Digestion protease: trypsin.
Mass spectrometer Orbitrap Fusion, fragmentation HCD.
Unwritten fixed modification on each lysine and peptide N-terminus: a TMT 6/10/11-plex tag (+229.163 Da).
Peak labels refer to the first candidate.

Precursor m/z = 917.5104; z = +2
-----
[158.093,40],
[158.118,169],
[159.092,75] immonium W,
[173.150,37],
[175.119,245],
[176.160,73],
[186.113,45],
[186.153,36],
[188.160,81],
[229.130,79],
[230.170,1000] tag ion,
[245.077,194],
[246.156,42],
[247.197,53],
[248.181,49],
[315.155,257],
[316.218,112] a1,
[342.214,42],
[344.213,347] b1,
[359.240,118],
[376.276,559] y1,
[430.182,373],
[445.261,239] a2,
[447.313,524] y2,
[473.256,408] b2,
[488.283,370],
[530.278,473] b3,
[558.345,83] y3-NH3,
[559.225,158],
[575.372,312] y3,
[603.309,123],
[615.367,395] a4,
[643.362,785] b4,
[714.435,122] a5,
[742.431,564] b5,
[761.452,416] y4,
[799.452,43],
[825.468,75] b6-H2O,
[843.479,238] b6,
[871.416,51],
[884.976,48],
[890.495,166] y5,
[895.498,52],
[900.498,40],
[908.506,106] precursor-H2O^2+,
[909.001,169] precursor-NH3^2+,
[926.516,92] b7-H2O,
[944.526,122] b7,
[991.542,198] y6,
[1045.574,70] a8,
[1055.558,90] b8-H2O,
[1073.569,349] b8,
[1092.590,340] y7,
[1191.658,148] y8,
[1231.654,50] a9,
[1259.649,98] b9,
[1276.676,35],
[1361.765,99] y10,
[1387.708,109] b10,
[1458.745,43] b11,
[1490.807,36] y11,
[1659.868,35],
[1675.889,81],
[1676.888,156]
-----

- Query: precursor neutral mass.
  The neutral mass is 1833.006 Da, from (m/z − 1.00728) × 2.

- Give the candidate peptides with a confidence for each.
  - NEGLVTTEWQAK	99%

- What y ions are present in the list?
  y1, y2, y3, y4, y5, y6, y7, y8, y10 and y11.

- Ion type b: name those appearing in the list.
  b1, b2, b3, b4, b5, b6, b7, b8, b9, b10 and b11.

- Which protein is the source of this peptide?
  Tiggrin (Tig, Q9VMD9), residues 1587 to 1598.

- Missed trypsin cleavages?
  None.